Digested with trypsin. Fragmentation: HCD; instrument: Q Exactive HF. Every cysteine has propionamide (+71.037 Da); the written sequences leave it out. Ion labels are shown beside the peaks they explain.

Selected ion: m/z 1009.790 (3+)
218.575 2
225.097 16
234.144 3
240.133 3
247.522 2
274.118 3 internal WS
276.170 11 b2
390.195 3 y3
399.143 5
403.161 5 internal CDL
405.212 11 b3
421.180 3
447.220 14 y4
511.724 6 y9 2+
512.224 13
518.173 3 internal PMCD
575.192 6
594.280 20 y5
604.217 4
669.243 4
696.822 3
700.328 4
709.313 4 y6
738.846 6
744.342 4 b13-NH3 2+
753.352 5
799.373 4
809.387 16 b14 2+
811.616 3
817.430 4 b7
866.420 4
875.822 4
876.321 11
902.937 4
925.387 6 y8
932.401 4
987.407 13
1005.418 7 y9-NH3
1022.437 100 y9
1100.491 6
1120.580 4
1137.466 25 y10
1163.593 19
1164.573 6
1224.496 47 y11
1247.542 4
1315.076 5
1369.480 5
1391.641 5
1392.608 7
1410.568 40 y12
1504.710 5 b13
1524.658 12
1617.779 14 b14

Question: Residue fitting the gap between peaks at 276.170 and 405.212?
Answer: A difference of 129.042 is observed; it matches glutamate (E), residue mass 129.043.

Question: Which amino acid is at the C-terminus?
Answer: Lysine (K)

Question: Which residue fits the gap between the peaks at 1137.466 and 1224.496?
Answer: The observed gap, 87.030, agrees with the residue mass of serine (S), 87.032.

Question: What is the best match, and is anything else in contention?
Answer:
1) FKEPPAFGPMCDLLWSDPSEDFGNEK 99%